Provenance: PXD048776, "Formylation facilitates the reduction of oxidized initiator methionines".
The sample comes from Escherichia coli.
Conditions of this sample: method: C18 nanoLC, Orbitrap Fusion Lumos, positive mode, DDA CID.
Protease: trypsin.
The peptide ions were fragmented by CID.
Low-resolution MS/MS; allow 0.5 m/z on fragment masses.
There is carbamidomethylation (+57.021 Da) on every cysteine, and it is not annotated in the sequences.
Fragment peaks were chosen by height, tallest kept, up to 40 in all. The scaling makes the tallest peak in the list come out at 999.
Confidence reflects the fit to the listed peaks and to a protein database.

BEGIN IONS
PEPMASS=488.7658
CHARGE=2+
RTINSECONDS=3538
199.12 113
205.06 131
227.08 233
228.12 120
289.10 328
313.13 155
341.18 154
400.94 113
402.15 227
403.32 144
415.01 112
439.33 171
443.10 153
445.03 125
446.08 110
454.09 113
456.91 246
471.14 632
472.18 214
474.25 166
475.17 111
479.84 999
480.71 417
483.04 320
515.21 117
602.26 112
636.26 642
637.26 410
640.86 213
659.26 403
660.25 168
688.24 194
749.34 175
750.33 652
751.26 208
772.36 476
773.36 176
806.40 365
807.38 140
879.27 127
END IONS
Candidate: GM[Oxidation]LGSLLGGR (0.99)
Calculated monoisotopic mass: 975.5172 Da
Explained intensity: 33%
Backbone bonds with an ion: 6 of 9
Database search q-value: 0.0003
Source protein: Uncharacterized protein YjgR (yjgR, P39342)
Protein positions: 489-498
Taxon: Escherichia coli
Measured neutral mass: 975.517 Da
Order not shown by the fragments: G1-M2, G8-R10
Fragment matches:
ion	m/z
b2	205.06
y3	289.10
y4	402.15
precursor-H2O++	479.84
y5	515.21
y6	602.26
y7	659.26
y7 M+1	660.25
b7	688.24
y8	772.36
y8 M+1	773.36